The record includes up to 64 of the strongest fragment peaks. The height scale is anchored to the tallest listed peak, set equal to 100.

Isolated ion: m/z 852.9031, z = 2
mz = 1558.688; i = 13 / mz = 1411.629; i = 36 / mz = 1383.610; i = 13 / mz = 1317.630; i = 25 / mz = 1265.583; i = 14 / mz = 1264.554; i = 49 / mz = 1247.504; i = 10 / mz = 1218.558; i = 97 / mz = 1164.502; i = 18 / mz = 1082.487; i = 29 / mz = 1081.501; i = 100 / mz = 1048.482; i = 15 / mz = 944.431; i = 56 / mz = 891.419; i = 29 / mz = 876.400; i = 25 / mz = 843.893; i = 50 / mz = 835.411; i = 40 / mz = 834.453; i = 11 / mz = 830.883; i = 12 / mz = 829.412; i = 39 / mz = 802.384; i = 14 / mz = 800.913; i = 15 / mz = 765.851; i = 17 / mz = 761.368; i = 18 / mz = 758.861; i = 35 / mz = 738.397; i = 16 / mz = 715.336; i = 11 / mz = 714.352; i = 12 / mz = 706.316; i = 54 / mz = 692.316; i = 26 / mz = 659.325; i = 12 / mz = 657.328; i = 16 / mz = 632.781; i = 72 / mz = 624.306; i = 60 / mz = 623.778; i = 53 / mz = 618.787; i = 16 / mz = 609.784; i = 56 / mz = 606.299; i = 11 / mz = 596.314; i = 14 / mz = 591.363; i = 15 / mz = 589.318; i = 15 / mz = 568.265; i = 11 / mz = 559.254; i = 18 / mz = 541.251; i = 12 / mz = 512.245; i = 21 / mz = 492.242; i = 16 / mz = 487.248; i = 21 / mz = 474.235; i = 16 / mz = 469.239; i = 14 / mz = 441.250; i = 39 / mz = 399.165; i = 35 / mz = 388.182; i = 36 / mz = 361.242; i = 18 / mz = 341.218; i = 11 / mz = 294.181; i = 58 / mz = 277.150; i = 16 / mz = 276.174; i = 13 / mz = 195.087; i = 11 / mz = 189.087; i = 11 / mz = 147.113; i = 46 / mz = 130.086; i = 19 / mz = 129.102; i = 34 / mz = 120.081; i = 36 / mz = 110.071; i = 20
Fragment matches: 147.113 y1 +K; 294.181 y2 +F; 441.250 y3 +F; 657.328 y5 +SE; 829.412 y7 +TA; 944.431 y8 +D; 1081.501 y9 +H; 541.251 y9²⁺; 1218.558 y10 +H; 609.784 y10²⁺; 1317.630 y11 +V; 659.325 y11²⁺; 758.861 y13²⁺ +AQ; 802.384 y14²⁺ +S; 189.087 b2 +TS; 388.182 b4 +AQ; 487.248 b5 +V; 624.306 b6 +H; 761.368 b7 +H; 876.400 b8 +D; 1048.482 b10 +TA; 568.265 b11²⁺ +S; 1264.554 b12 +E; 632.781 b12²⁺; 1411.629 b13 +F; 706.316 b13²⁺; 1558.688 b14 +F; 129.102 y1-H2O; 130.086 y1-NH3; 277.150 y2-NH3; 714.352 y12-H2O²⁺; 469.239 b5-H2O; 606.299 b6-H2O; 559.254 b11-H2O²⁺; 1247.504 b12-NH3; 623.778 b12-H2O²⁺; 596.314 a6; 843.893 p-H2O²⁺; 110.071 Imm-H; 120.081 Imm-F
Best candidate: TSAQVHHDTASEFFK
ID confidence: 99%
Modifications: none
Molecular formula: C75H109N21O25
Calculated monoisotopic mass: 1703.7903 Da
Precursor error: +0.8 ppm
Bonds covered: 12 of 14
Protein's organism: Cellulophaga lytica
Observed mass: 1703.792 Da
Order taken from the database: A3-Q4, T9-A10

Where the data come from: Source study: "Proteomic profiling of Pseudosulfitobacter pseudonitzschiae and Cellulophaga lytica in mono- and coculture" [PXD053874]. The study covers Cellulophaga lytica and Pseudosulfitobacter pseudonitzschiae. Sample conditions: material: cells from agar colonies; medium: RMAR agar (1.2% agar). Proteolysis was carried out with trypsin. Instrument and fragmentation method: Orbitrap Exploris 480, HCD.